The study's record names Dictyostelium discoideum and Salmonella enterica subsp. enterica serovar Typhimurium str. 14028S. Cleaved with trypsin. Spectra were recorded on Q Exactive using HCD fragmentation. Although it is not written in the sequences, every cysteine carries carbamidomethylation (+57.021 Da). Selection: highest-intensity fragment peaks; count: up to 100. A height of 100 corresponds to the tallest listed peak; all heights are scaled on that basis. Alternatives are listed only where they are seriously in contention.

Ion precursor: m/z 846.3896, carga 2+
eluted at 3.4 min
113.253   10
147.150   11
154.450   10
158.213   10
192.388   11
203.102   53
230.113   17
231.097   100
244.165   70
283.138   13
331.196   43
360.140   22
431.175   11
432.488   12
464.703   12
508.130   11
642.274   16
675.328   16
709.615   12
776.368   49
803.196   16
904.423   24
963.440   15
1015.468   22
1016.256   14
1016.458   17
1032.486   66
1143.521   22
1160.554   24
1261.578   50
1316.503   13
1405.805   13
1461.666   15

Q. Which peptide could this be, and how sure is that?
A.
- TEEATQQQTSQESPK (confidence 0.99)

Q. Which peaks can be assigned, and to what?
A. 231.097 is b2, 244.165 is y2, 1032.486 is y9, 203.102 is a2, 1261.578 is y11, 776.368 is y7, 331.196 is y3, 1160.554 is y10, 904.423 is y8, 1015.468 is y9-NH3, 1143.521 is y10-NH3, 360.140 is b3, 230.113 is internal TQ, 675.328 is y6, 642.274 is b6-H2O, 1461.666 is y13, 431.175 is b4